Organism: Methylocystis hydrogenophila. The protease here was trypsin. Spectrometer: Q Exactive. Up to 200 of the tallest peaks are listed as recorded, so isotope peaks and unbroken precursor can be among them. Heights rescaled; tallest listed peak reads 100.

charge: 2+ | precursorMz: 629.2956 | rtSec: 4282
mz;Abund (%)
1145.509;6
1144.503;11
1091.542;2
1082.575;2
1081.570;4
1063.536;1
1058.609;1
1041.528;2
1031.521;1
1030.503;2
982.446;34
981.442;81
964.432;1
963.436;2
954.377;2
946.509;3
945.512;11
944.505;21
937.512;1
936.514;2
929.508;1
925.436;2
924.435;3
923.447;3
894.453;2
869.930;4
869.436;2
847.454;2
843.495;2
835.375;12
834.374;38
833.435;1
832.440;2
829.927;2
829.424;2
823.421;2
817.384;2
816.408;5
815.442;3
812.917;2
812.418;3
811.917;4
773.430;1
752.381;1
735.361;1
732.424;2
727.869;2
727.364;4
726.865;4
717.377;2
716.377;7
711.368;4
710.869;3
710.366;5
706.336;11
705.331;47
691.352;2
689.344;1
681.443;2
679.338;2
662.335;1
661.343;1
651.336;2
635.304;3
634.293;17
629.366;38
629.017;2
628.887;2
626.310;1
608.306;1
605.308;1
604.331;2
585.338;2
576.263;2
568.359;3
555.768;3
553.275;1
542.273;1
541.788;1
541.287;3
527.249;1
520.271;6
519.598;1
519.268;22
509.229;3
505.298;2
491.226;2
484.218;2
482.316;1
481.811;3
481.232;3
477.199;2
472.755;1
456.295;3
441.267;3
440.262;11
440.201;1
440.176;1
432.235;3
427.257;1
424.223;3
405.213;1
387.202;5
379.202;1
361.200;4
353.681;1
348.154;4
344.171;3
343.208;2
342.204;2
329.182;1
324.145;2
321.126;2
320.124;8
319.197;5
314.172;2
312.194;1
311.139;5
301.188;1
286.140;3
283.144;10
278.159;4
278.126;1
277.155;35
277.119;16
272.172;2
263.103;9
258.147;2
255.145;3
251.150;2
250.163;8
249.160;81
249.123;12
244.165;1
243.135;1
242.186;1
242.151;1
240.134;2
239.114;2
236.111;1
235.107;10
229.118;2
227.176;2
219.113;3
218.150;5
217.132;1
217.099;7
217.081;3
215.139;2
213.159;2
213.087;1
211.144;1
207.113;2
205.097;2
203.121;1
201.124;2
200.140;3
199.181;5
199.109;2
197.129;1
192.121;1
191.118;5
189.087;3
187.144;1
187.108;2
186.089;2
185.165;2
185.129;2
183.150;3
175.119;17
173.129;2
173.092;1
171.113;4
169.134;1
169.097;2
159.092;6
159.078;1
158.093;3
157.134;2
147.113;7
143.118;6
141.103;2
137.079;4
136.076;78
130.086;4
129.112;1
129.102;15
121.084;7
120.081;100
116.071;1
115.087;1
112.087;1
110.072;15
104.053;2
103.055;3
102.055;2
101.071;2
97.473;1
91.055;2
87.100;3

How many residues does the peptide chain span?
It contains 10 residues.

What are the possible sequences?
LYFEADSAWR 99%

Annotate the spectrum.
[(120.081, "F immonium"), (981.442, "y8"), (249.160, "a2"), (136.076, "Y immonium"), (705.331, "y6"), (834.374, "y7"), (277.155, "b2"), (982.446, "y8 iso1"), (519.268, "y4"), (175.119, "y1"), (634.293, "y5"), (277.119, "int(FE)"), (835.375, "y7 iso1"), (249.123, "int(FE-CO)"), (1144.503, "y9"), (706.336, "y6 iso1"), (283.144, "int(YF-CO)"), (250.163, "a2 iso1"), (121.084, "F immonium iso1"), (520.271, "y4 iso1"), (1145.509, "y9 iso1"), (159.092, "W immonium"), (311.139, "int(YF)"), (278.159, "b2 iso1"), (137.079, "Y immonium iso1"), (361.200, "y2"), (348.154, "int(FEA)"), (424.223, "b3"), (344.171, "y2-NH3"), (432.235, "y3"), (158.093, "y1-NH3"), (102.055, "E immonium"), (491.226, "y8^2"), (963.436, "y8-H2O"), (112.087, "R-NH3 immonium"), (159.078, "int(SA)"), (964.432, "y8-H2O iso1"), (129.112, "R immonium")]
Apparently also in the isolation window: FDGLANWHPDVQSVTAK/3 at m/z 628.98, with y1 147.113, y2 218.150, b2 263.103, y3 319.197, b3 320.124, y5 505.298, y7 732.424, y8 847.454, y9 944.505, y10 1081.570